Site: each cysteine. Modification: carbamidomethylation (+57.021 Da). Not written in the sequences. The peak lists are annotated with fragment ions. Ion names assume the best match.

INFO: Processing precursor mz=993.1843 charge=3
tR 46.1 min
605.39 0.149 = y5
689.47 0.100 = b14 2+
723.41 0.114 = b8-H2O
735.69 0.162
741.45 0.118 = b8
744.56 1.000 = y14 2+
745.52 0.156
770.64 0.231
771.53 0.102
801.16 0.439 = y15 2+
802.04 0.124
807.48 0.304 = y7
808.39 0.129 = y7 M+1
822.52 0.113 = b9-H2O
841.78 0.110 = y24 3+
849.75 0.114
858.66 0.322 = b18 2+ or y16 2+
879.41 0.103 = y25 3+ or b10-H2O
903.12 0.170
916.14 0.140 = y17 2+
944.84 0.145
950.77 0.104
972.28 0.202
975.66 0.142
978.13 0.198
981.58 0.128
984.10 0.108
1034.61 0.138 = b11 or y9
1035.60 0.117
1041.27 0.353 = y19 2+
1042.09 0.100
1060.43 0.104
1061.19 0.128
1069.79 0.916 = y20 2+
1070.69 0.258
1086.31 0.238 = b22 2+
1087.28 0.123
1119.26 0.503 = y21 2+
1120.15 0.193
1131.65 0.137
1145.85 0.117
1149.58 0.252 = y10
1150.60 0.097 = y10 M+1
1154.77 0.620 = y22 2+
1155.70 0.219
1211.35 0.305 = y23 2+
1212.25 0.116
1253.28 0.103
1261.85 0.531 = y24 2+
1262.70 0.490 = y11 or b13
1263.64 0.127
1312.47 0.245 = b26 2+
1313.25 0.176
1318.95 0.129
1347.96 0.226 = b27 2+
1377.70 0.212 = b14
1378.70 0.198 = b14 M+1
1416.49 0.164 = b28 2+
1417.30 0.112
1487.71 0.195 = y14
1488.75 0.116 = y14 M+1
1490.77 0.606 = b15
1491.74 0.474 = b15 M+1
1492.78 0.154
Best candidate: VGDALTLAVGHLDDLPGALS[Formyl]NLSDLHAHK
Probability: 0.80
Close rivals: VGDALTLAVGHLDDLPGALSNLS[Formyl]DLHAHK [0.05]

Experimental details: The biological source of the sample is Equus caballus. The study characterizes oxytocinase (LNPEP) and oxytocin (OXT) in mares across reproductive states and tissues. For LC-MS/MS, SDS-PAGE gel bands at the expected molecular weights of LNPEP (about 115-150 kDa) and OXT (about 10-17 kDa) were excised from equine tissue extracts to confirm protein identity. Tissue homogenized in RIPA buffer, SDS-PAGE, gel bands excised, in-gel trypsin digestion; nanoLC on PepMap C18 with a 60 min gradient, Orbitrap Fusion positive mode, DDA with CID ion-trap MS/MS. The digest was prepared with trypsin. Recorded on Orbitrap Fusion. Fragment m/z values are accurate only to about 0.5.